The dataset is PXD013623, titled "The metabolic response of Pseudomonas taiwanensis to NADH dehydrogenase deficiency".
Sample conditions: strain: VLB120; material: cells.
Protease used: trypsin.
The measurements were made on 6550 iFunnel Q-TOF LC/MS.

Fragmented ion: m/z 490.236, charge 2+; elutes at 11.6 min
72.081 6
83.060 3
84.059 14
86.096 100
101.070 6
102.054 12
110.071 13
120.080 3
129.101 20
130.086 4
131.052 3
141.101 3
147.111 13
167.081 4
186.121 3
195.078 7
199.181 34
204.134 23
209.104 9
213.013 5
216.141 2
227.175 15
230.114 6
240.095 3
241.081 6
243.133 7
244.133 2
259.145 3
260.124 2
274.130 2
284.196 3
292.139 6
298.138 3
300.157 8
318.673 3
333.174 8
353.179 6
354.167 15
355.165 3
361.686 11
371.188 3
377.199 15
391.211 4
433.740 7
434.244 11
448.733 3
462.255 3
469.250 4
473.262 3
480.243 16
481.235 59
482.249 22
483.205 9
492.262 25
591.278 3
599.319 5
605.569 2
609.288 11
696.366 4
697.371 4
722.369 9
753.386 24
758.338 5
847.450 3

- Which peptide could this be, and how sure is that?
  QELEFEGK
Conf.: confident, 99%

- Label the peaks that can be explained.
  86.10,immonium L/I
101.07,a1
102.05,immonium E
120.08,immonium F
129.10,y1-H2O
130.09,y1-NH3
147.11,y1
186.12,y2-H2O
204.13,y2
230.11,a2
240.10,b2-H2O
241.08,b2-NH3
243.13,internal EL
333.17,y3
353.18,b3-H2O
354.17,b3-NH3
361.69,y6²⁺
371.19,b3
480.24,y4
481.24,p-H2O²⁺
483.21,b4-NH3
591.28,y5-H2O
609.29,y5
722.37,y6
758.34,b6-H2O

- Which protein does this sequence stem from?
  DNA binding protein (HU747_14930, A0ABR6V8S0), residues 32 to 39.

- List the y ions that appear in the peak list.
  y1, y2, y3, y4, y5 and y6.

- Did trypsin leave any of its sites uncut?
  Missed cleavages: none.

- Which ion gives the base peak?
  The peak at m/z 86.096 is assigned to immonium L/I, which represents the immonium ion of leucine or isoleucine.